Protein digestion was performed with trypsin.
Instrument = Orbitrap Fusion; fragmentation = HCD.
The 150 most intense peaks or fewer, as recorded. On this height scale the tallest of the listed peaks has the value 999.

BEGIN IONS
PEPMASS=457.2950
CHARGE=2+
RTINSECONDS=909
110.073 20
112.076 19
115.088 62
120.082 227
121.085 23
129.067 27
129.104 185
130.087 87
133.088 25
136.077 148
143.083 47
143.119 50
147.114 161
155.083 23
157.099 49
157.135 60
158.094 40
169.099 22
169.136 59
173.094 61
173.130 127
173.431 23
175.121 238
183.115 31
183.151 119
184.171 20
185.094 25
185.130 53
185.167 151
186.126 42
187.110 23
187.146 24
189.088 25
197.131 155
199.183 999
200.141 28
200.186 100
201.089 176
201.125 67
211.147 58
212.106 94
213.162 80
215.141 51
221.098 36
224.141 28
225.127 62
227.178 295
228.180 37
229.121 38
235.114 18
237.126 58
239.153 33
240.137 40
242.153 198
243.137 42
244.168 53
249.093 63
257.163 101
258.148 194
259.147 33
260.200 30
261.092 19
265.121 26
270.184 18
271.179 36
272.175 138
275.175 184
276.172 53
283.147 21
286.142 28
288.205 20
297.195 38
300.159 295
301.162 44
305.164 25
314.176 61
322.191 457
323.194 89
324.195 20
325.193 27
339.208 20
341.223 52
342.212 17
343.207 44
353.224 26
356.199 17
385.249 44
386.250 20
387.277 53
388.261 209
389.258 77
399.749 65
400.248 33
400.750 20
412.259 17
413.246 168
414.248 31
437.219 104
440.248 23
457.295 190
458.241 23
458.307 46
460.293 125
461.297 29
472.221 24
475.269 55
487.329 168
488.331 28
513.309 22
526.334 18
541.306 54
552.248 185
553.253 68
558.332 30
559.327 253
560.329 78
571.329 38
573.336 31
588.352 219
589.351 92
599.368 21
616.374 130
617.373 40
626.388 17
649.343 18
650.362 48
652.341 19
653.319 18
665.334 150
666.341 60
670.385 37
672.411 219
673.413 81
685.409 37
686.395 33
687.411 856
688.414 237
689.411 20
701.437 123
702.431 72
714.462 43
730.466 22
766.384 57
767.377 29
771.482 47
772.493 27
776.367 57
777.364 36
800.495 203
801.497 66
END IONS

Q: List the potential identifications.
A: ILAELNLK
Posterior probability: 98%

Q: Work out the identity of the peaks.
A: 129.104 [y_1-18], 130.087 [y_1-17], 147.114 [y_1], 199.183 [a_2], 200.186 [a_2+i], 227.178 [b_2], 228.180 [b_2+i], 244.168 [y_4^2], 260.200 [y_2], 314.176 [internal LAE], 341.223 [internal LNL], 457.295 [precursor^2], 487.329 [y_4], 488.331 [y_4+i], 616.374 [y_5], 617.373 [y_5+i], 670.385 [y_6-17], 687.411 [y_6], 688.414 [y_6+i], 689.411 [y_6+2i], 800.495 [y_7], 801.497 [y_7+i]

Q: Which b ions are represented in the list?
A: b2.